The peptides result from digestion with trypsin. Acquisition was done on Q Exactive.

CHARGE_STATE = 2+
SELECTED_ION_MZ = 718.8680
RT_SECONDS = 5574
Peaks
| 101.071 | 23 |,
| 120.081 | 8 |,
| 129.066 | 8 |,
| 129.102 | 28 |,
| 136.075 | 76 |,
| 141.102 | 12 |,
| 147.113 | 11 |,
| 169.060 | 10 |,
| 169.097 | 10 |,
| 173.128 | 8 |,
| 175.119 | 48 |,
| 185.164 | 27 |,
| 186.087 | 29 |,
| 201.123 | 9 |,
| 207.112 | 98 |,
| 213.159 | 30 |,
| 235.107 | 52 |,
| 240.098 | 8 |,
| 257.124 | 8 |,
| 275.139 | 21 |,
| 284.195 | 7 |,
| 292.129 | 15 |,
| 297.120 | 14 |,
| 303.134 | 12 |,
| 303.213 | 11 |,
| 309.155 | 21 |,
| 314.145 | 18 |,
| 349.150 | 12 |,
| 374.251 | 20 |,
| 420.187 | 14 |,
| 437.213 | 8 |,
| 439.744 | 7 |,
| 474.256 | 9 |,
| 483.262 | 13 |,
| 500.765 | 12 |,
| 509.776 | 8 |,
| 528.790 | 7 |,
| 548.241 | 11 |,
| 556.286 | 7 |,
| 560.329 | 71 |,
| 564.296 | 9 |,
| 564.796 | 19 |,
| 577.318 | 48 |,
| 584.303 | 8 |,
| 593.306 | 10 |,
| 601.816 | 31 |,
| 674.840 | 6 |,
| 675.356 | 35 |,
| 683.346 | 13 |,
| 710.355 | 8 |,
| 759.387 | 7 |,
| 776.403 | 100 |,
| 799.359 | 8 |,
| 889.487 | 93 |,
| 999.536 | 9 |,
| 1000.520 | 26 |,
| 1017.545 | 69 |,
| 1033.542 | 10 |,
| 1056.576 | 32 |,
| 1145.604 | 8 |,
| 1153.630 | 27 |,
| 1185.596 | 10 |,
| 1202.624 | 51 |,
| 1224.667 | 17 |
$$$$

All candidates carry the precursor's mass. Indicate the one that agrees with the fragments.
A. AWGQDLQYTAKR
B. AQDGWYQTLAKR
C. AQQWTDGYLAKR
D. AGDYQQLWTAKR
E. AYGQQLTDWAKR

AYGQQLTDWAKR, choice E. Matching b and y ions: 5 for A, 4 for B, 4 for C, 5 for D and 16 for E.

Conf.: 0.99
Peaks accounted for: {"y6": 776.40, "a2": 207.11, "y7": 889.49, "immonium Y": 136.08, "y4": 560.33, "y8": 1017.55, "b2": 235.11, "y10": 1202.62, "y1": 175.12, "y5": 675.36, "y10^2+": 601.82, "int. GQ": 186.09, "y8-NH3": 1000.52, "immonium Q": 101.07, "y3": 374.25, "y9-NH3^2+": 564.80, "int. GQQ": 314.15, "b3": 292.13, "b4": 420.19, "y11^2+": 683.35, "int. YGQ": 349.15, "y8-NH3^2+": 500.77, "y2": 303.21, "b5": 548.24, "y10-NH3^2+": 593.31, "y10-NH3": 1185.60, "y8-H2O": 999.54, "y9-H2O^2+": 564.30, "prec-NH3^2+": 710.36, "y9": 1145.60, "int. QQ": 257.12, "y11-NH3^2+": 674.84}